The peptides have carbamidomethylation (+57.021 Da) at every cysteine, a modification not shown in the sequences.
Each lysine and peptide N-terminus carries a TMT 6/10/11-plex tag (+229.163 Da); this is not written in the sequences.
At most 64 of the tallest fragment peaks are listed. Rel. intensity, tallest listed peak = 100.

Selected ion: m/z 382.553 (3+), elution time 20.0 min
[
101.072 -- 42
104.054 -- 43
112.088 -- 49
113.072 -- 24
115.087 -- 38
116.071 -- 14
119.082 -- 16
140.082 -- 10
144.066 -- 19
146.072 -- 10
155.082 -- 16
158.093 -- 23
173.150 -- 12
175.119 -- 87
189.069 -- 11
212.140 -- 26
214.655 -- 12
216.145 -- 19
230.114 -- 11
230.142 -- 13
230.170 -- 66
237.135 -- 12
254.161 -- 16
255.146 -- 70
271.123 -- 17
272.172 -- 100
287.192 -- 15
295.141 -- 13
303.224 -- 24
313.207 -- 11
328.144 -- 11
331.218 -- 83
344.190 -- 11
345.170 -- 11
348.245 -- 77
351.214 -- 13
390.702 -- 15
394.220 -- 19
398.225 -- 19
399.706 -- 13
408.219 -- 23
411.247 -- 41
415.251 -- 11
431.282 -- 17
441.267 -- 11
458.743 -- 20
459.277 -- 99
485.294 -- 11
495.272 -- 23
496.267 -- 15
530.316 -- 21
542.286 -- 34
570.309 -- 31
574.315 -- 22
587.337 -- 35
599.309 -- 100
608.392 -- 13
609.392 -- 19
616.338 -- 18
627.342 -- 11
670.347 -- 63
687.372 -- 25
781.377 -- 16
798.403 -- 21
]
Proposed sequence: TQAGMRPR, probability 99%
Mods: only the fixed ones
Monoisotopic mass: 1144.6338 Da
Explained intensity: 66%
Bonds covered: 6 of 7
Source protein: Collagen alpha-1(XII) chain (Col12a1, Q60847)
Position in protein: 1292-1299
Species: Mus musculus
Measured neutral mass: 1144.637 Da
Residues the ladder does not order: M5-R6
Fragment matches:
[
101.072 -- 42 = imm. Q
104.054 -- 43 = imm. M
112.088 -- 49 = imm. R-NH3
113.072 -- 24 = unassigned
115.087 -- 38 = unassigned
116.071 -- 14 = unassigned
119.082 -- 16 = unassigned
140.082 -- 10 = unassigned
144.066 -- 19 = unassigned
146.072 -- 10 = unassigned
155.082 -- 16 = unassigned
158.093 -- 23 = y1-NH3
173.150 -- 12 = unassigned
175.119 -- 87 = y1
189.069 -- 11 = int GM
212.140 -- 26 = unassigned
214.655 -- 12 = unassigned
216.145 -- 19 = unassigned
230.114 -- 11 = unassigned
230.142 -- 13 = unassigned
230.170 -- 66 = whole tag
237.135 -- 12 = unassigned
254.161 -- 16 = y2-H2O
255.146 -- 70 = y2-NH3
271.123 -- 17 = unassigned
272.172 -- 100 = y2
287.192 -- 15 = unassigned
295.141 -- 13 = unassigned
303.224 -- 24 = a1
313.207 -- 11 = unassigned
328.144 -- 11 = unassigned
331.218 -- 83 = b1
344.190 -- 11 = y6^2
345.170 -- 11 = int GMR
348.245 -- 77 = unassigned
351.214 -- 13 = unassigned
390.702 -- 15 = unassigned
394.220 -- 19 = unassigned
398.225 -- 19 = unassigned
399.706 -- 13 = y7-NH3^2
408.219 -- 23 = y7^2
411.247 -- 41 = y3-NH3
415.251 -- 11 = unassigned
431.282 -- 17 = a2
441.267 -- 11 = b2-H2O
458.743 -- 20 = unassigned
459.277 -- 99 = b2
485.294 -- 11 = unassigned
495.272 -- 23 = unassigned
496.267 -- 15 = unassigned
530.316 -- 21 = b3
542.286 -- 34 = y4-NH3
570.309 -- 31 = b4-NH3
574.315 -- 22 = unassigned
587.337 -- 35 = b4
599.309 -- 100 = y5-NH3
608.392 -- 13 = unassigned
609.392 -- 19 = unassigned
616.338 -- 18 = y5
627.342 -- 11 = unassigned
670.347 -- 63 = y6-NH3
687.372 -- 25 = y6
781.377 -- 16 = unassigned
798.403 -- 21 = y7-NH3
]

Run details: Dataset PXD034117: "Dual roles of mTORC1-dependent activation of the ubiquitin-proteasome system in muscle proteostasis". The sample comes from Mus musculus. Experimental condition: material: skeletal muscle. Protease: trypsin. Mass spectrometer: Q Exactive HF.